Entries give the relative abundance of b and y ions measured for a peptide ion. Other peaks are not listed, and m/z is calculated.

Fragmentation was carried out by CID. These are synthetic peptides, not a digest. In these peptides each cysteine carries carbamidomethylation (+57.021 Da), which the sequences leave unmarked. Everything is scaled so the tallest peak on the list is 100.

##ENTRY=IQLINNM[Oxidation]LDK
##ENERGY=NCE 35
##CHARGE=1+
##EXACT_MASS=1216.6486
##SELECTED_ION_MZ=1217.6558
mz | rel_int | Annotation
1071.550 | 100.00 | b9
976.513 | 88.33 | y8
750.345 | 86.47 | y6
863.429 | 46.63 | y7
636.302 | 38.82 | y5
843.439 | 28.76 | b7
696.404 | 27.81 | b6
522.259 | 25.42 | y4
956.523 | 17.59 | b8
468.318 | 14.89 | b4
375.224 | 8.50 | y3
582.361 | 8.12 | b5
1104.572 | 6.90 | y9
355.234 | 4.77 | b3
END

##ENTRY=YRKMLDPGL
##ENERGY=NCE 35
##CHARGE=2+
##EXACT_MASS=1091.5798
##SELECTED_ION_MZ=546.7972
mz | rel_int | Annotation
807.418 | 100.00 | b6
286.176 | 65.53 | y3
481.250 | 16.67 | b8^2+
692.391 | 5.85 | b5
452.739 | 3.96 | b7^2+
401.203 | 3.84 | y4
404.213 | 1.95 | b6^2+
320.172 | 1.79 | b2
189.123 | 1.47 | y2
773.423 | 1.39 | y7
448.267 | 1.16 | b3
579.307 | 1.09 | b4
465.265 | 0.49 | y8^2+
514.287 | 0.42 | y5
645.328 | 0.33 | y6
387.215 | 0.24 | y7^2+
961.492 | 0.22 | b8
904.471 | 0.10 | b7
929.524 | 0.05 | y8
290.157 | 0.05 | b4^2+
END

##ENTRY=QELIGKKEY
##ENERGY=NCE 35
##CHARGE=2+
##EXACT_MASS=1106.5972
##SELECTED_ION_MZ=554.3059
mz | rel_int | Annotation
624.335 | 100.00 | y5
463.769 | 98.78 | b8^2+
439.219 | 63.96 | y3
850.503 | 55.08 | y7
737.419 | 53.76 | y6
371.193 | 43.02 | b3
258.108 | 24.07 | b2
425.755 | 19.98 | y7^2+
797.488 | 19.31 | b7
484.277 | 17.81 | b4
369.213 | 10.96 | y6^2+
669.393 | 9.84 | b6
490.277 | 8.49 | y8^2+
182.081 | 8.01 | y1
567.314 | 6.98 | y4
311.124 | 6.29 | y2
979.546 | 5.47 | y8
926.531 | 3.26 | b8
312.671 | 1.75 | y5^2+
541.298 | 1.41 | b5
335.200 | 0.66 | b6^2+
284.160 | 0.23 | y4^2+
END

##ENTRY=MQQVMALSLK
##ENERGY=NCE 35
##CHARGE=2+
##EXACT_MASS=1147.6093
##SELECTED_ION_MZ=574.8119
mz | rel_int | Annotation
889.427 | 100.00 | b8
889.518 | 100.00 | y8
260.106 | 35.77 | b2
260.197 | 35.77 | y2
761.459 | 32.06 | y7
662.391 | 31.10 | y6
531.350 | 24.08 | y5
487.233 | 20.91 | b4
347.229 | 20.13 | y3
509.292 | 15.36 | y9^2+
1002.511 | 14.84 | b9
802.395 | 13.32 | b7
460.313 | 12.01 | y4
388.165 | 10.16 | b3
618.274 | 9.72 | b5
689.311 | 6.58 | b6
1017.576 | 5.56 | y9
331.699 | 2.10 | y6^2+
381.233 | 1.15 | y7^2+
266.179 | 0.56 | y5^2+
END

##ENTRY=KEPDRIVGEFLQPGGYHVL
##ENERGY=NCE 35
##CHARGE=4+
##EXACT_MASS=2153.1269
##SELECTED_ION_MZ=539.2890
mz | rel_int | Annotation
706.880 | 100.00 | b12^2+
742.388 | 65.92 | y7
371.698 | 58.01 | y7^2+
642.851 | 53.37 | b11^2+
428.903 | 37.65 | b11^3+
586.309 | 35.40 | b10^2+
708.370 | 27.49 | y13^2+
675.018 | 11.07 | b18^3+
512.775 | 5.38 | b9^2+
645.336 | 4.18 | y6
676.018 | 4.16 | y18^3+
588.314 | 3.11 | y5
435.727 | 2.63 | y8^2+
630.325 | 2.57 | y11^2+
531.293 | 2.51 | y4
503.940 | 2.39 | b13^3+
419.743 | 2.17 | b7^2+
600.653 | 1.19 | y16^3+
391.208 | 1.05 | b10^3+
231.170 | 0.95 | y2
323.171 | 0.73 | y6^2+
492.269 | 0.65 | y9^2+
870.447 | 0.54 | y8
658.835 | 0.43 | y12^2+
355.198 | 0.41 | b3
368.229 | 0.36 | y3
294.661 | 0.36 | y5^2+
633.004 | 0.34 | y17^3+
448.253 | 0.34 | b8^2+
783.917 | 0.33 | b14^2+
764.912 | 0.32 | y14^2+
470.225 | 0.31 | b4
755.407 | 0.30 | b13^2+
342.186 | 0.28 | b9^3+
626.326 | 0.28 | b5
739.410 | 0.26 | b6
280.164 | 0.21 | b7^3+
370.208 | 0.21 | b6^2+
596.309 | 0.21 | b16^3+
209.447 | 0.18 | b5^3+
258.145 | 0.16 | b2
266.150 | 0.11 | y4^2+
247.141 | 0.10 | b6^3+
983.531 | 0.08 | y9
299.171 | 0.07 | b8^3+
838.478 | 0.06 | b7
1024.542 | 0.06 | b9
962.489 | 0.06 | b17^2+
900.476 | 0.05 | y16^2+
895.500 | 0.04 | b8
812.428 | 0.04 | b15^2+
1013.523 | 0.01 | y18^2+
1284.695 | 0.01 | b11
178.102 | 0.01 | b3^2+
END

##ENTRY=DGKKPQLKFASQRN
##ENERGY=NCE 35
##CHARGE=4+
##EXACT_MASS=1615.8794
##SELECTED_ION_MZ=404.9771
mz | rel_int | Annotation
371.885 | 100.00 | b10^3+
396.888 | 92.63 | y10^3+
495.616 | 15.76 | b13^3+
482.272 | 15.65 | y8^2+
482.284 | 15.65 | y12^3+
504.252 | 12.28 | y4
348.206 | 12.26 | b9^3+
439.586 | 10.74 | y11^3+
417.220 | 6.06 | y3
594.828 | 4.74 | y10^2+
448.272 | 4.70 | b8^2+
289.162 | 2.49 | y2
575.290 | 2.29 | y5
252.630 | 1.86 | y4^2+
557.324 | 1.85 | b10^2+
658.875 | 1.54 | y11^2+
425.730 | 1.40 | y7^2+
361.683 | 1.40 | y6^2+
301.151 | 1.22 | b3
722.358 | 1.19 | y6
384.224 | 1.15 | b7^2+
429.246 | 1.11 | b4
173.056 | 0.88 | b2
443.582 | 0.71 | b12^3+
145.085 | 0.60 | y2^2+
288.148 | 0.56 | y5^2+
546.301 | 0.48 | y9^2+
600.840 | 0.48 | b11^2+
299.184 | 0.44 | b8^3+
767.441 | 0.37 | b7
133.061 | 0.33 | y1
526.298 | 0.30 | b5
209.114 | 0.28 | y3^2+
664.870 | 0.26 | b12^2+
284.156 | 0.23 | y7^3+
321.851 | 0.23 | y8^3+
263.653 | 0.12 | b5^2+
751.434 | 0.08 | y13^2+
850.453 | 0.07 | y7
256.485 | 0.06 | b7^3+
215.126 | 0.05 | b4^2+
654.357 | 0.05 | b6
151.079 | 0.03 | b3^2+
176.104 | 0.03 | b5^3+
400.896 | 0.03 | b11^3+
963.537 | 0.01 | y8
END

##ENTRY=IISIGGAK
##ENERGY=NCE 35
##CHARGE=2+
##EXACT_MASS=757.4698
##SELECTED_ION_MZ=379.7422
mz | rel_int | Annotation
532.309 | 100.00 | y6
227.175 | 54.15 | b2
645.393 | 9.36 | y7
332.193 | 4.19 | y4
445.277 | 3.86 | y5
314.207 | 2.98 | b3
275.171 | 0.76 | y3
427.292 | 0.58 | b4
484.313 | 0.34 | b5
612.372 | 0.22 | b7
266.658 | 0.20 | y6^2+
541.334 | 0.04 | b6
166.600 | 0.01 | y4^2+
END

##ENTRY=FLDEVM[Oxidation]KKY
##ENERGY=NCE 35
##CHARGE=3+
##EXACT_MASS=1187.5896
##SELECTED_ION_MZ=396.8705
mz | rel_int | Annotation
464.726 | 100.00 | y7^2+
521.268 | 60.94 | y8^2+
376.187 | 29.64 | b3
505.229 | 11.76 | b4
261.160 | 10.18 | b2
407.212 | 5.38 | y6^2+
342.691 | 5.28 | y5^2+
182.081 | 4.43 | y1
293.157 | 2.67 | y4^2+
440.218 | 1.39 | b7^2+
310.176 | 1.22 | y2
585.307 | 1.14 | y4
684.375 | 0.79 | y5
438.271 | 0.57 | y3
604.298 | 0.44 | b5
751.333 | 0.30 | b6
879.428 | 0.07 | b7
813.417 | 0.06 | y6
219.639 | 0.02 | y3^2+
END